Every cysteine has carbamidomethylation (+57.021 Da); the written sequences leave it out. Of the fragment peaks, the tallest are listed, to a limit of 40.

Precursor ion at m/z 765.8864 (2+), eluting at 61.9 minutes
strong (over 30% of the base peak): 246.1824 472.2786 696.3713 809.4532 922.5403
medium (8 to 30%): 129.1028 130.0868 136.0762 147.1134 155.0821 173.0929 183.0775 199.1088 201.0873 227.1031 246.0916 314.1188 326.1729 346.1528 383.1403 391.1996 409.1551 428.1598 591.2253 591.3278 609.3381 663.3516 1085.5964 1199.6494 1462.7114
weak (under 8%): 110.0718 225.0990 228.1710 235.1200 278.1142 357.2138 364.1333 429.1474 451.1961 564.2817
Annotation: 147.1134 (y1); 246.1824 (y2); 472.2786 (y4); 609.3381 (y5); 696.3713 (y6); 809.4532 (y7); 922.5403 (y8); 1085.5964 (y9); 1199.6494 (y10); 201.0873 (b2); 129.1028 (y1-H2O); 130.0868 (y1-NH3); 228.1710 (y2-H2O); 357.2138 (y3-H2O); 591.3278 (y5-H2O); 183.0775 (b2-H2O); 314.1188 (b3-H2O); 428.1598 (b4-H2O); 429.1474 (b4-NH3); 591.2253 (b5-H2O); 173.0929 (a2); 199.1088 (int(PE-CO)); 225.0990 (int(SH)); 227.1031 (int(PE)); 235.1200 (int(HP)); 246.0916 (int(MN)); 278.1142 (int(NY)); 326.1729 (int(PEV)); 391.1996 (int(NYL)); 409.1551 (int(MNY)); 451.1961 (int(SHPE)); 110.0718 (H immonium); 136.0762 (Y immonium)
Candidate peptides:
* EAMNYLLSHPEVK - 0.99
Mods: none
Precursor mass error: +2.2 ppm
Intensity explained: 90%
Bonds covered: 10 of 12
Protein: Acyl-coenzyme A thioesterase 2, mitochondrial (ACOT2, P49753)
Location: 272-284
Taxon: Homo sapiens
Measured neutral mass: 1529.758 Da

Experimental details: The origin of the sample is Homo sapiens. Fragmentation used: HCD.